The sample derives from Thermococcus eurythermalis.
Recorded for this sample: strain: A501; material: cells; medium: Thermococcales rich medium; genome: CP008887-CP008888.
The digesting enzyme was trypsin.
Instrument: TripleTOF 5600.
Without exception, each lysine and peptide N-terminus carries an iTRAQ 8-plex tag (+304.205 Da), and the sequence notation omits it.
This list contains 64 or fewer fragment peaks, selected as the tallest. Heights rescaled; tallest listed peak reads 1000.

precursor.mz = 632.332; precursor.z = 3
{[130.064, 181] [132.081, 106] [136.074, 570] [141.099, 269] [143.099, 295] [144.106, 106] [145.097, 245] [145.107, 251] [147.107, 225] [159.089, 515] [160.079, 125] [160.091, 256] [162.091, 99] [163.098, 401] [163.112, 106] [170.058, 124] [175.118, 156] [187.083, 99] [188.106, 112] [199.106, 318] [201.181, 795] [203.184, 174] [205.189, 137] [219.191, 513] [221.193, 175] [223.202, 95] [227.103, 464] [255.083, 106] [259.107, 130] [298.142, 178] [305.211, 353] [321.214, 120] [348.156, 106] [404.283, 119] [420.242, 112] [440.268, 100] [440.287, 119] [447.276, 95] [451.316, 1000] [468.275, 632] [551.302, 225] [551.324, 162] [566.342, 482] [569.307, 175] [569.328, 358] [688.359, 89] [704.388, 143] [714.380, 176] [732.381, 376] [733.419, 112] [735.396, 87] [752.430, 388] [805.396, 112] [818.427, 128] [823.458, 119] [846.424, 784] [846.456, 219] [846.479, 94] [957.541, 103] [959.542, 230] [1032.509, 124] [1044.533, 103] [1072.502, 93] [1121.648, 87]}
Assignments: 136.074 = Y immonium, 159.089 = W immonium, 305.211 = intact tag, 451.316 = y1, 468.275 = b1, 566.342 = y2, 569.328 = b2, 704.388 = a3, 714.380 = b3-H2O, 732.381 = b3, 735.396 = y3-NH3, 752.430 = y3, 818.427 = a4, 823.458 = y4, 846.424 = b4
Rank 1: YTYNPEAWDK
P(correct): 99%
Other contenders: none found
Monoisotopic mass: 1893.9722 Da; Share of listed intensity explained: 41%; Cleavages seen: 8 of 9; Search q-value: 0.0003; Protein: Thermopsin (TEU_04865, A0A097QTC8); Protein positions: 381-390; Species: Thermococcus eurythermalis; Observed mass: 1893.974 Da; Stretches of unproven order: P5-E6